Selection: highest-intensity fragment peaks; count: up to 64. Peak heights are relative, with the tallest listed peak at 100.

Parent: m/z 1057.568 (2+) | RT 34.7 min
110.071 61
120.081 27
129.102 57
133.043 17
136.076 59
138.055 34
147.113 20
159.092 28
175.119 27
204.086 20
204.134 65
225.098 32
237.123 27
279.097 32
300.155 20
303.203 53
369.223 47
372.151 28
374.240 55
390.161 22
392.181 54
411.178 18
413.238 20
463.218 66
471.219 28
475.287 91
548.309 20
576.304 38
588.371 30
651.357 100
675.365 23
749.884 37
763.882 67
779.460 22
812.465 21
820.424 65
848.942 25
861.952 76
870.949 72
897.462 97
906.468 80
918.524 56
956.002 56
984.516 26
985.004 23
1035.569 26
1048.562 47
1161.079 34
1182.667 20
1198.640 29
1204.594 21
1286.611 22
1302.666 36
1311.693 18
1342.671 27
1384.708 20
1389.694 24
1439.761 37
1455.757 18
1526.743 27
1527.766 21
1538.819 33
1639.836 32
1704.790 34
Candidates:
1. YDIALVQEVRDSHLTAVGK (confidence 99%)
Mods: none; Intensity explained: 64%; Backbone bonds with an ion: 15 of 18; Taxon: Homo sapiens; Order not shown by the fragments: Y1-D2, V9-D11
Labelled peaks:
110.071 61 imm(H)
120.081 27 unknown
129.102 57 y1-H2O
133.043 17 unknown
136.076 59 imm(Y)
138.055 34 unknown
147.113 20 y1
159.092 28 unknown
175.119 27 unknown
204.086 20 unknown
204.134 65 y2
225.098 32 internal SH
237.123 27 unknown
279.097 32 b2
300.155 20 internal DIA
303.203 53 y3
369.223 47 unknown
372.151 28 unknown
374.240 55 y4
390.161 22 unknown
392.181 54 b3
411.178 18 unknown
413.238 20 internal DIAL
463.218 66 b4
471.219 28 unknown
475.287 91 y5
548.309 20 a5
576.304 38 b5
588.371 30 y6
651.357 100 unknown
675.365 23 b6
749.884 37 unknown
763.882 67 b13++
779.460 22 unknown
812.465 21 y8
820.424 65 b14++
848.942 25 unknown
861.952 76 unknown
870.949 72 b15++
897.462 97 b16-H2O++
906.468 80 b16++
918.524 56 y17++
956.002 56 b17++
984.516 26 b18++
985.004 23 unknown
1035.569 26 unknown
1048.562 47 parent-H2O++
1161.079 34 unknown
1182.667 20 y11
1198.640 29 unknown
1204.594 21 unknown
1286.611 22 unknown
1302.666 36 b11
1311.693 18 y12
1342.671 27 unknown
1384.708 20 unknown
1389.694 24 b12
1439.761 37 y13
1455.757 18 unknown
1526.743 27 unknown
1527.766 21 unknown
1538.819 33 y14
1639.836 32 b14
1704.790 34 unknown

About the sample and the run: The specimen is from Homo sapiens. Sample details: material: urine; clinical group: healthy; extract: protein fraction (ultrafiltration retentate, digested); fraction: fraction 7-9; method: LC-MS/MS, Q Exactive. The fragmentation method was HCD.